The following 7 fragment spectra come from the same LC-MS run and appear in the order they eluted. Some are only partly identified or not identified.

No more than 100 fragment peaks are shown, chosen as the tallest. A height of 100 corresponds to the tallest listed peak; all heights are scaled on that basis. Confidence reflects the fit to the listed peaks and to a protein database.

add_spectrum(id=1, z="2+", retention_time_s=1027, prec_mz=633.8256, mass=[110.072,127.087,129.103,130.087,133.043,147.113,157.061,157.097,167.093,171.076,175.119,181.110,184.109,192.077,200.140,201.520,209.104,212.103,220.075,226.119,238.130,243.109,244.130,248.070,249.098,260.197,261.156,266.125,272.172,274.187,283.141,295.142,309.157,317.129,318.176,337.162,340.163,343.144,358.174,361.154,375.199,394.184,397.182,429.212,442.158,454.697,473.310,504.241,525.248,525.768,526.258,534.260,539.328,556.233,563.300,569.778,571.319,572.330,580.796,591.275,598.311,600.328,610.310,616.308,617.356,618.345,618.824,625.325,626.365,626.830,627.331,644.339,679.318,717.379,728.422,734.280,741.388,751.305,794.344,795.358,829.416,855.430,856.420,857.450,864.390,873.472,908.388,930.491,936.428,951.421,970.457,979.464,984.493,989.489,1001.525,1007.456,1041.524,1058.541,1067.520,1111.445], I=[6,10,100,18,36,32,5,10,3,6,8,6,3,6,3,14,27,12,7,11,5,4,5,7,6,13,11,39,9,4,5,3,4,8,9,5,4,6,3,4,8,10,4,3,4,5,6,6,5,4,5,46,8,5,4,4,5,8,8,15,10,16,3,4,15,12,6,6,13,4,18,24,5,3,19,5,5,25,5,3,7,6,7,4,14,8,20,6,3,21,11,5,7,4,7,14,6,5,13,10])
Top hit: AHQGE(cam)VDNVIK, probability 60% or AH(cam)QGEVDNVIK, probability 10%
Localization is not certain.
Neutral mass: 1265.637 Da
Peak identities (first sequence): 147.113 -> y1 +K | 260.197 -> y2 +I | 473.310 -> y4 +NV | 873.472 -> y7 +E(cam)VD | 930.491 -> y8 +G | 1058.541 -> y9 +Q | 598.311 -> y10(2+) +H | 209.104 -> b2 +AH | 337.162 -> b3 +Q | 394.184 -> b4 +G | 679.318 -> b6 +E(cam)V | 340.163 -> b6(2+) | 794.344 -> b7 +D | 908.388 -> b8 +N | 454.697 -> b8(2+) | 1007.456 -> b9 +V | 129.103 -> y1-H2O | 130.087 -> y1-NH3 | 1041.524 -> y9-NH3 | 181.110 -> a2 | 979.464 -> a9 | 110.072 -> imm(H)

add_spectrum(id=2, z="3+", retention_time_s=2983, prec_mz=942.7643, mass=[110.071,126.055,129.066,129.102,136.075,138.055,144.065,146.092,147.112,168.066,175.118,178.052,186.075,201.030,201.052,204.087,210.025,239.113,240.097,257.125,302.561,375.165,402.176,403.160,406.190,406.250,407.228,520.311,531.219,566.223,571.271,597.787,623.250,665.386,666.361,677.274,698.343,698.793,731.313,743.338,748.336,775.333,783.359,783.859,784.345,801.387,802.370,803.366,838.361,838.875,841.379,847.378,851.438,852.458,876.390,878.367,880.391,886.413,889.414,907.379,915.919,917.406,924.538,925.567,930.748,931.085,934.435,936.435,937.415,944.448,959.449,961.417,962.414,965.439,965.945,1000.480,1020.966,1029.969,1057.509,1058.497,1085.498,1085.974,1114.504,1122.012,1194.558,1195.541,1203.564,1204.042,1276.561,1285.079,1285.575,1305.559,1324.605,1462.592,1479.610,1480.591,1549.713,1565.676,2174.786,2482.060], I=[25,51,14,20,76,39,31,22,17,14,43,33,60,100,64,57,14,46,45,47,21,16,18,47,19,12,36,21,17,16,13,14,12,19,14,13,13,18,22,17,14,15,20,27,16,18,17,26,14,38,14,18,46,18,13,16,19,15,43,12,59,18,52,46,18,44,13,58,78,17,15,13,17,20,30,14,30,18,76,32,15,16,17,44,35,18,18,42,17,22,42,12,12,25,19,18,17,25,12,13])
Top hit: QQYYGQQVHQGGQEHGNYNGYTIR isolated at M+1, probability 90%
Neutral mass: 2825.271 Da (M+1 peak)
Peak identities: 175.118 -> y1 +R | 1000.480 -> y8 | 1057.509 -> y9 +G | 1194.558 -> y10 +H | 597.787 -> y10(2+) | 783.359 -> y14(2+) | 847.378 -> y15(2+) +Q | 915.919 -> y16(2+) +H | 965.439 -> y17(2+) +V | 1122.012 -> y20(2+) +GQQ | 1203.564 -> y21(2+) +Y | 1285.079 -> y22(2+) +Y | 257.125 -> b2 +QQ | 838.875 -> y15-NH3(2+) | 1020.966 -> y18-NH3(2+) | 1276.561 -> y22-NH3(2+) | 239.113 -> b2-H2O | 240.097 -> b2-NH3 | 402.176 -> b3-H2O | 403.160 -> b3-NH3 | 566.223 -> b4-NH3 | 623.250 -> b5-NH3 | 878.367 -> b7-H2O | 1114.504 -> b9-H2O | 743.338 -> b13-NH3(2+) | 876.390 -> b15-NH3(2+) | 961.417 -> b17-H2O(2+) | 936.435 -> p-H2O(3+) | 110.071 -> imm(H) | 136.075 -> imm(Y) | 783.859 -> y14(2+) 13C | 965.945 -> y17(2+) 13C | 1285.575 -> y22(2+) 13C

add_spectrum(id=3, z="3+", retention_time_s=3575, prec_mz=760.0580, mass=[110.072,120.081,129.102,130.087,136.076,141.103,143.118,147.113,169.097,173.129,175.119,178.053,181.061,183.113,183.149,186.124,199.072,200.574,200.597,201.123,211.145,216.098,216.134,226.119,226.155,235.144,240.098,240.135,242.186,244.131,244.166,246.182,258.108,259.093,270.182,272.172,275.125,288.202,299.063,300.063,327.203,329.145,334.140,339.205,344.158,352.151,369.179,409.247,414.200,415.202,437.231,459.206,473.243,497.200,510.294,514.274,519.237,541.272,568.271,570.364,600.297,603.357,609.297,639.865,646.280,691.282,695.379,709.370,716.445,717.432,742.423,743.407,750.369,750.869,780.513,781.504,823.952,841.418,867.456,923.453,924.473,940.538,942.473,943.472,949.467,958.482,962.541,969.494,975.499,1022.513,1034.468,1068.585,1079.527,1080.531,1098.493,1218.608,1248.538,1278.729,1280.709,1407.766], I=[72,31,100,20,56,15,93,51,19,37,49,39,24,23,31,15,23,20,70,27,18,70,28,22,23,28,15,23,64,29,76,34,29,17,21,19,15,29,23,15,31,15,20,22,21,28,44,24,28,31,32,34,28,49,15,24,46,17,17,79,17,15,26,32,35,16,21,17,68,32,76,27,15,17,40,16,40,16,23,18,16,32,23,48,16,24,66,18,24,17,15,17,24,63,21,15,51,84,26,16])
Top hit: SQQEASPAAEPLQC(cam)PIPTKPK isolated at M+1, probability 99%
Neutral mass: 2277.152 Da (M+1 peak)
Peak identities: 147.113 -> y1 +K | 244.166 -> y2 +P | 570.364 -> y5 +PTK | 940.538 -> y8 +C(cam)PI | 1068.585 -> y9 +Q | 1278.729 -> y11 +PL | 639.865 -> y11(2+) | 1407.766 -> y12 +E | 823.952 -> y15(2+) +PAA | 867.456 -> y16(2+) +S | 216.098 -> b2 +SQ | 344.158 -> b3 +Q | 129.102 -> y1-H2O | 130.087 -> y1-NH3 | 226.155 -> y2-H2O | 695.379 -> y12-H2O(2+) | 199.072 -> b2-NH3 | 240.135 -> internal-PAA | 327.203 -> internal-PTK | 329.145 -> internal-QEA | 339.205 -> internal-PLQ | 369.179 -> internal-PAAE | 409.247 -> internal-PIPT | 709.370 -> internal-PLQC(cam)PI

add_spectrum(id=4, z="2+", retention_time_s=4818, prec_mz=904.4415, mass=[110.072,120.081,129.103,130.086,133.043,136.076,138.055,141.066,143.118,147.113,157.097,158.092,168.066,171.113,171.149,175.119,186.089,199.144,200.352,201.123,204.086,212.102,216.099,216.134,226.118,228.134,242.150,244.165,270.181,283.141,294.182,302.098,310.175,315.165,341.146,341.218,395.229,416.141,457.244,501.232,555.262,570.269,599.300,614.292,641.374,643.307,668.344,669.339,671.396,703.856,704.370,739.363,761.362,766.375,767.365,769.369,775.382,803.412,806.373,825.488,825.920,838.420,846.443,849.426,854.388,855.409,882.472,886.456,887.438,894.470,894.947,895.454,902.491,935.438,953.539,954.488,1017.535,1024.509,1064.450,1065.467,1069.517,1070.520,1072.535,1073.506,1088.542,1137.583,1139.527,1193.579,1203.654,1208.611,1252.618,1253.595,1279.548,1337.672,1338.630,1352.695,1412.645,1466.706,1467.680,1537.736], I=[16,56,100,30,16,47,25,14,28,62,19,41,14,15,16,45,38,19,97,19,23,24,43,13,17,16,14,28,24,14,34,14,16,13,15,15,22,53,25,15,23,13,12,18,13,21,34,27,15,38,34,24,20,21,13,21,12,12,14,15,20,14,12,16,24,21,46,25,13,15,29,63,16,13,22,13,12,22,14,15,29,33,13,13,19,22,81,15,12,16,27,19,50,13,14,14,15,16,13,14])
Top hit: AVDDGRPELADIC(cam)TFK isolated at M+1, probability 99%
Neutral mass: 1806.868 Da (M+1 peak)
Peak identities: 147.113 -> y1 +K | 294.182 -> y2 +F | 395.229 -> y3 +T | 555.262 -> y4 +C(cam) | 668.344 -> y5 +I | 1193.579 -> y10 | 703.856 -> y12(2+) +GR | 761.362 -> y13(2+) +D | 171.113 -> b2 +AV | 614.292 -> b6 | 1024.509 -> b10 | 1139.527 -> b11 +D | 570.269 -> b11(2+) | 1252.618 -> b12 +I | 1412.645 -> b13 +C(cam) | 129.103 -> y1-H2O | 130.086 -> y1-NH3 | 143.118 -> a2 | 120.081 -> imm(F) | 133.043 -> imm(C(cam))

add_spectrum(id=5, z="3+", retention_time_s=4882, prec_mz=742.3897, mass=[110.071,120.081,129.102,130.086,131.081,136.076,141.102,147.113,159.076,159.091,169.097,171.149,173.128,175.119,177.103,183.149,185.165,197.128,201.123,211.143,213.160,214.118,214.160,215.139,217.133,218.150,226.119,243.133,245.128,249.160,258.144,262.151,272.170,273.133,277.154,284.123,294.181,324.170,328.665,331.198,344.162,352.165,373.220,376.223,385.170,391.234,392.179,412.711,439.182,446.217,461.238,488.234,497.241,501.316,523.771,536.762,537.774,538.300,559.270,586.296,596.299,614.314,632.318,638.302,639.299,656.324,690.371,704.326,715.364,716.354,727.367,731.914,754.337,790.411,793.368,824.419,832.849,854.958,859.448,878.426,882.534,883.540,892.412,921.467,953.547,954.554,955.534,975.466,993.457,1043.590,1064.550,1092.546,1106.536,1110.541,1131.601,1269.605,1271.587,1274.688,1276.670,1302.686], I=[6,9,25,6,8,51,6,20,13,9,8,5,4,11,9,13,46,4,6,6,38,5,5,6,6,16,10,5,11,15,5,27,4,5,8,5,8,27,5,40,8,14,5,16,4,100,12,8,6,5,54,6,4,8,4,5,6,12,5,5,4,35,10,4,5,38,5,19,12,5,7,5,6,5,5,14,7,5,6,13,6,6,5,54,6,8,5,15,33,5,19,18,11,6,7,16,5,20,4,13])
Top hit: YRQPSPYTVPIPPAPPEDAK isolated at M+2, probability 99%
Neutral mass: 2224.147 Da (M+2 peak)
Peak identities: 147.113 -> y1 +K | 218.150 -> y2 +A | 559.270 -> y5 +PED | 656.324 -> y6 +P | 328.665 -> y6(2+) | 727.367 -> y7 +A | 824.419 -> y8 +P | 412.711 -> y8(2+) | 921.467 -> y9 +P | 461.238 -> y9(2+) | 1131.601 -> y11 +PI | 632.318 -> b5 | 497.241 -> b8(2+) +PYT | 1092.546 -> b9 +V | 1302.686 -> b11 +PI | 129.102 -> y1-H2O | 130.086 -> y1-NH3 | 201.123 -> y2-NH3 | 639.299 -> y6-NH3 | 975.466 -> b8-H2O | 488.234 -> b8-H2O(2+) | 537.774 -> b9-H2O(2+) | 586.296 -> b10-H2O(2+) | 1064.550 -> a9 | 1274.688 -> a11 | 439.182 -> internal-PPED | 136.076 -> imm(Y)

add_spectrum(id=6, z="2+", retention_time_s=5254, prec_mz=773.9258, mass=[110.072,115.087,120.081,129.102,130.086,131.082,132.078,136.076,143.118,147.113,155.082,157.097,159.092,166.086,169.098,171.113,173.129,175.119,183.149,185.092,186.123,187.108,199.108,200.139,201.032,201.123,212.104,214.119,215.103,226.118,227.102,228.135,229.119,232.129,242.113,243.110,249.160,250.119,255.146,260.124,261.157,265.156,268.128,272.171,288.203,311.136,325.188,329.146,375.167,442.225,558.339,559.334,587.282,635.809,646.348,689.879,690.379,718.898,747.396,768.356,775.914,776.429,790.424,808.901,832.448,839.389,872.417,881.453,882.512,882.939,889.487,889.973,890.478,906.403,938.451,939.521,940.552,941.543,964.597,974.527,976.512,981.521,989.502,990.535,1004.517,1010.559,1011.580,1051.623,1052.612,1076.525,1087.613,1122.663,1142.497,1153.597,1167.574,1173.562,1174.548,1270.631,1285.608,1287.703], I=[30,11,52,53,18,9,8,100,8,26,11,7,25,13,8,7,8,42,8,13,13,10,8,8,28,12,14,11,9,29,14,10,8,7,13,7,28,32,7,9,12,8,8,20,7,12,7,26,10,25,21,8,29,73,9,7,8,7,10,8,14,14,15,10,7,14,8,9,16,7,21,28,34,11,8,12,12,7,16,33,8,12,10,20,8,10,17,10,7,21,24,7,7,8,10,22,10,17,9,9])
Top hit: (cam)-TTSIIGGITGNITNK, probability 40%
Neutral mass: 1545.837 Da
Peak identities: 147.113 -> y1 +K | 261.157 -> y2 +N | 646.348 -> y6 | 747.396 -> y7 +T | 974.527 -> y10 +GGI | 1087.613 -> y11 +I | 1287.703 -> y13 +SI | 260.124 -> b2 +(cam)-TT | 129.102 -> y1-H2O | 130.086 -> y1-NH3 | 242.113 -> b2-H2O | 329.146 -> b3-H2O | 442.225 -> b4-H2O | 131.082 -> a1 | 232.129 -> a2

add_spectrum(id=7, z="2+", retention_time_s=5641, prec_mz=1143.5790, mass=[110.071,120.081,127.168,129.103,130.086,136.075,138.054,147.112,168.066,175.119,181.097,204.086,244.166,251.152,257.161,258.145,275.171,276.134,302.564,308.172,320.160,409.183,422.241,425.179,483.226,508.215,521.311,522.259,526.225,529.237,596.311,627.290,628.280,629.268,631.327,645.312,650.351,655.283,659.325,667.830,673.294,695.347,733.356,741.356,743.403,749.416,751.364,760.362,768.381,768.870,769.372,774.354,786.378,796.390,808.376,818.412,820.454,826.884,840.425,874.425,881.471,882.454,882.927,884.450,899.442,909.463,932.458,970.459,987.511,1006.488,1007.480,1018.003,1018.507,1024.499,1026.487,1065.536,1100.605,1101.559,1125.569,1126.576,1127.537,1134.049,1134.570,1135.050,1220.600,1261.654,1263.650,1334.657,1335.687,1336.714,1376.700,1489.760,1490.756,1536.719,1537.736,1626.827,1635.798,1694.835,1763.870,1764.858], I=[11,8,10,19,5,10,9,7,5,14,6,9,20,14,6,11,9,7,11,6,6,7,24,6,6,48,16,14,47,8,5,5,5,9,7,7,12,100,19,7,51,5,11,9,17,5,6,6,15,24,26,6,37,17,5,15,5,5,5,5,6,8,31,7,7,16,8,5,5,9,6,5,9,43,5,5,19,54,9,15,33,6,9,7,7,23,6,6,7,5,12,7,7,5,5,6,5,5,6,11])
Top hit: IHGVDHHIDPVNMAVEVFQK isolated at M+1, probability 99%
Neutral mass: 2285.143 Da (M+1 peak)
Peak identities: 147.112 -> y1 +K | 275.171 -> y2 +Q | 422.241 -> y3 +F | 521.311 -> y4 +V | 650.351 -> y5 +E | 749.416 -> y6 +V | 820.454 -> y7 +A | 1065.536 -> y9 +NM | 1261.654 -> y11 +PV | 631.327 -> y11(2+) | 1376.700 -> y12 +D | 1489.760 -> y13 +I | 1626.827 -> y14 +H | 1763.870 -> y15 +H | 882.454 -> y15(2+) | 1018.003 -> y18(2+) +GVD | 251.152 -> b2 +IH | 308.172 -> b3 +G | 522.259 -> b5 +VD | 659.325 -> b6 +H | 796.390 -> b7 +H | 909.463 -> b8 +I | 1024.499 -> b9 +D | 1220.600 -> b11 +PV | 1334.657 -> b12 +N | 667.830 -> b12(2+) | 733.356 -> b13(2+) +M | 1536.719 -> b14 +A | 768.870 -> b14(2+) | 1635.798 -> b15 +V | 818.412 -> b15(2+) | 1764.858 -> b16 +E | 882.927 -> b16(2+) | 932.458 -> b17(2+) +V | 129.103 -> y1-H2O | 130.086 -> y1-NH3 | 257.161 -> y2-H2O | 258.145 -> y2-NH3 | 1006.488 -> b9-H2O | 760.362 -> b14-NH3(2+) | 874.425 -> b16-NH3(2+) | 881.471 -> a8 | 1134.570 -> p-NH3(2+) | 409.183 -> internal-HGVD | 110.071 -> imm(H) | 120.081 -> imm(F) | 769.372 -> b14(2+) 13C | 1018.507 -> y18(2+) 13C | 1490.756 -> y13 13C

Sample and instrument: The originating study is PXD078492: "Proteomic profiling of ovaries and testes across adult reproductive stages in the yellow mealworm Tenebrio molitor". Sample origin: Tenebrio molitor. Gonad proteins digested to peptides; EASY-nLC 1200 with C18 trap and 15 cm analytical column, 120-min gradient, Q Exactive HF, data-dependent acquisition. Experimental condition: material: ovary; time: 1 days post-eclosion. Cleavage enzyme: trypsin. For these measurements the instrument was Q Exactive HF and fragmentation was done by HCD.